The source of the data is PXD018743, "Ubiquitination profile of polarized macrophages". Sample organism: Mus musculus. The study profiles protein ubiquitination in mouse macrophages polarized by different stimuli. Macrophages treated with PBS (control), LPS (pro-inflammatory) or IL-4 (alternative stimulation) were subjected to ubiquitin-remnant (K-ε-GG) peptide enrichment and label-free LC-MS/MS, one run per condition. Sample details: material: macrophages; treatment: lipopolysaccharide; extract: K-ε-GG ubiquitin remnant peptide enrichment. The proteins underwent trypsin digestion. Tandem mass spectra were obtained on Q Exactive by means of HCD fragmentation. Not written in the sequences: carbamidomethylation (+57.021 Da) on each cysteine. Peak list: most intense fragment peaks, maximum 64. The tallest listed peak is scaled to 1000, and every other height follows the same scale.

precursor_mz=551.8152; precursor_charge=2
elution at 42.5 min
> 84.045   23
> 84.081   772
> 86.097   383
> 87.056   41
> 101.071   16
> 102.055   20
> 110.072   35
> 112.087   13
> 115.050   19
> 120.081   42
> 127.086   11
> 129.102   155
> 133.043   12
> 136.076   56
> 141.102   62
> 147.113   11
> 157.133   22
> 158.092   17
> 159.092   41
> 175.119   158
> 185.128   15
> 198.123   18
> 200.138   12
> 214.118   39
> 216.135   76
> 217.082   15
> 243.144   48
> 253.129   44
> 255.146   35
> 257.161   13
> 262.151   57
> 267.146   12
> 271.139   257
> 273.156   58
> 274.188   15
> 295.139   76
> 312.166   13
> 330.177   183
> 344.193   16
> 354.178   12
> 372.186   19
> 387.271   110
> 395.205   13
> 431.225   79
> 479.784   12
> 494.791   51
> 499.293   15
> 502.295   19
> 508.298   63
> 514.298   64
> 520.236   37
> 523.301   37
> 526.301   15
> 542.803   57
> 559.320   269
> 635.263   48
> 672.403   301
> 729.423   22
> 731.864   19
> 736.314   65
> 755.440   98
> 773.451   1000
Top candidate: SK[GG]TLGDLVR - high
Backbone bonds with an ion: 8 of 8
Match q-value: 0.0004
Observed mass: 1101.616 Da
Residues whose order the peaks leave open: none
Assignments: y7 773.45, imm L/I 86.10, y6 672.40, y5 559.32, b2 330.18, y1 175.12, y3 387.27, y7-H2O 755.44, b3 431.23, int. K[GG]TLG 514.30, y8^2 508.30, y4 502.30, y1-NH3 158.09, int. K[GG]T 344.19, y8-H2O^2 499.29, b4-H2O 526.30, y2 274.19, imm R-NH3 112.09, y2-NH3 257.16, b2-H2O 312.17